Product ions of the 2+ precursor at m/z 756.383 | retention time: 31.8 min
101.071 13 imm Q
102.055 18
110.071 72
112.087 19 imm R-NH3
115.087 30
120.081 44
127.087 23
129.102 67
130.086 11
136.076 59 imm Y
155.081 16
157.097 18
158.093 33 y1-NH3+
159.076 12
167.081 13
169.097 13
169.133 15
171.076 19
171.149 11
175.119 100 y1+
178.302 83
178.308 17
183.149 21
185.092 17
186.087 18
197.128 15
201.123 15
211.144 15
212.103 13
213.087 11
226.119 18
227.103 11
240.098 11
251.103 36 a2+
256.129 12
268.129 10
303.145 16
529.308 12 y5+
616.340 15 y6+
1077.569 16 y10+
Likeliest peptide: DYRGQYLSPIGSR - 90%
Chemical formula: C66H102N20O21
Theoretical neutral mass: 1510.7528 Da
Bonds covered: 4 of 12
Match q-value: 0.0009
Protein: Fascin-like domain-containing protein (O3P69_000769, A0AAW0USL0)
Protein positions: 361-373
Taxon: Scylla paramamosain
Neutral mass: 1510.751 Da

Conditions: The sample material stems from Scylla paramamosain. The digest was prepared with trypsin. Tandem mass spectra were obtained on Orbitrap Fusion Lumos by means of HCD fragmentation.